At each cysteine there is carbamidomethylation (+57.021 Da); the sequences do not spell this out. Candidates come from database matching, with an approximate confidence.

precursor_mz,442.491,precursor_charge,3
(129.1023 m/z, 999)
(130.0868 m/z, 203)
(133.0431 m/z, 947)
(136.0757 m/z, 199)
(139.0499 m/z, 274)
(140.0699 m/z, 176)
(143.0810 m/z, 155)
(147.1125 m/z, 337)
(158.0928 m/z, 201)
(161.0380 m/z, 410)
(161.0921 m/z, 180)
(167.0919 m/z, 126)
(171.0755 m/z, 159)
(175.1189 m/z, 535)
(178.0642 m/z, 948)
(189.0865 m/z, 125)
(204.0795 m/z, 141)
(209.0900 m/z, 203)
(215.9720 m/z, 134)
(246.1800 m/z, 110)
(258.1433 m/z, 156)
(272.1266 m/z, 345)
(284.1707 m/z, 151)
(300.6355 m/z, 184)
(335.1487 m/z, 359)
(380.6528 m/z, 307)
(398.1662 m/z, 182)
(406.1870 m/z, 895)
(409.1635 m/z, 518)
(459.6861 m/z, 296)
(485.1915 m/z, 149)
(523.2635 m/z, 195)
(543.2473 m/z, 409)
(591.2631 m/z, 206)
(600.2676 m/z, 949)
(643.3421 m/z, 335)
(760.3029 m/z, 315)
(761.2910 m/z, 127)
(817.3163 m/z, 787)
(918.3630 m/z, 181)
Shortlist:
* CCSTGCGHACR | 0.99
Calculated monoisotopic mass: 1324.4529 Da
Bond coverage: 8 of 10
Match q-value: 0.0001
Precursor neutral mass: 1324.451 Da
Marked peaks: a1 = 133.0431, y1-NH3 = 158.0928, int(ST-CO) = 161.0921, int(ST-H2O) = 171.0755, y1 = 175.1189, int(ST) = 189.0865, y4²⁺ = 272.1266, y5²⁺ = 300.6355, y2 = 335.1487, y6²⁺ = 380.6528, y3 = 406.1870, y7²⁺ = 409.1635, y8²⁺ = 459.6861, y4 = 543.2473, y5 = 600.2676, y6 = 760.3029, y7 = 817.3163, y8 = 918.3630

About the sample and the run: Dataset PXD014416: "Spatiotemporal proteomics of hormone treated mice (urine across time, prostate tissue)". The sample is from Mus musculus. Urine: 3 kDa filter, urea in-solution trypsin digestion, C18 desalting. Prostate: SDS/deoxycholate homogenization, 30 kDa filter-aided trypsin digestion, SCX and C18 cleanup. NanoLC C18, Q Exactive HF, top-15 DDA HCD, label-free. Experimental condition: material: prostate; treatment: untreated; time: 8 weeks. Proteins were digested with trypsin. The experiment used HCD for fragmentation.